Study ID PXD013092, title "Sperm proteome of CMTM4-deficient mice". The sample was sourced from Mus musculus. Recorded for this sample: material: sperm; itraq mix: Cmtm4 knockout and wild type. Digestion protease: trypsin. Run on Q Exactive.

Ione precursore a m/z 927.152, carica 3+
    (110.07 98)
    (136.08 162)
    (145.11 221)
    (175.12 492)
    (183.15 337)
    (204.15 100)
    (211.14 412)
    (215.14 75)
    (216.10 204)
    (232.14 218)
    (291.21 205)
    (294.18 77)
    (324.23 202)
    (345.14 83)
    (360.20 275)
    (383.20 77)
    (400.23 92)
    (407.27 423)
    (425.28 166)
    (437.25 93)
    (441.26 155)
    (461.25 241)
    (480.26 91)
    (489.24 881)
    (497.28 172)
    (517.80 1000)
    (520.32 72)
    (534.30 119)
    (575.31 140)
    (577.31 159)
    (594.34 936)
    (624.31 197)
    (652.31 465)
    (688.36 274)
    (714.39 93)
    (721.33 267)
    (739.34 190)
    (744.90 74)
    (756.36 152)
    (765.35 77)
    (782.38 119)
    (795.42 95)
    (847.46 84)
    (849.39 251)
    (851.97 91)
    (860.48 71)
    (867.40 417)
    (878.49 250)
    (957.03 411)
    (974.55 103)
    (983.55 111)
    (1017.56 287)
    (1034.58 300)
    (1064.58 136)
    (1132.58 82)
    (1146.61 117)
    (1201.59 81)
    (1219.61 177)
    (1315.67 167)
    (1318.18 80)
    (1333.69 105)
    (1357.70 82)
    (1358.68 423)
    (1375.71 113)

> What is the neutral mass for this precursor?
2778.434 Da. Working: subtract the proton mass 1.00728 from the m/z, then multiply by 3.

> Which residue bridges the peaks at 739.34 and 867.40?
The distance between the peaks is 128.06, which fits the residue mass of glutamine (Q), 128.06.

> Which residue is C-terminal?
The residue is arginine (R).

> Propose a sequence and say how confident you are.
(itraq4)-SQEYSQPLLTIPEDGLNRPPPQR - near certain

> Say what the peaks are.
y1: 175.12
y3: 400.23
y4: 497.28
y5: 594.34
y9: 1034.58
y9^2: 517.80
y10^2: 575.31
y12: 1375.71
y12^2: 688.36
y13^2: 744.90
y14^2: 795.42
y15^2: 851.97
y17^2: 957.03
y19^2: 1064.58
b1: 232.14
b2: 360.20
b3: 489.24
b4: 652.31
b5: 739.34
b6: 867.40
y3-17: 383.20
y4-17: 480.26
y5-17: 577.31
y7-17: 847.46
y9-17: 1017.56
y10-17: 1132.58
y12-18: 1357.70
y12-17: 1358.68
b5-18: 721.33
b6-18: 849.39
a1: 204.15
a3: 461.25
a4: 624.31
PL-28 internal: 183.15
PL internal: 211.14
LT internal: 215.14
SQ internal: 216.10
PLL internal: 324.23
PLLT internal: 425.28
GLNR internal: 441.26
immonium Y: 136.08
intact tag: 145.11

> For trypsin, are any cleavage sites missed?
Zero.

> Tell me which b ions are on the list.
b1, b2, b3, b4, b5 and b6.

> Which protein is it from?
Radial spoke head protein 6 homolog A (Rsph6a, Q8CDR2), residues 25 to 47.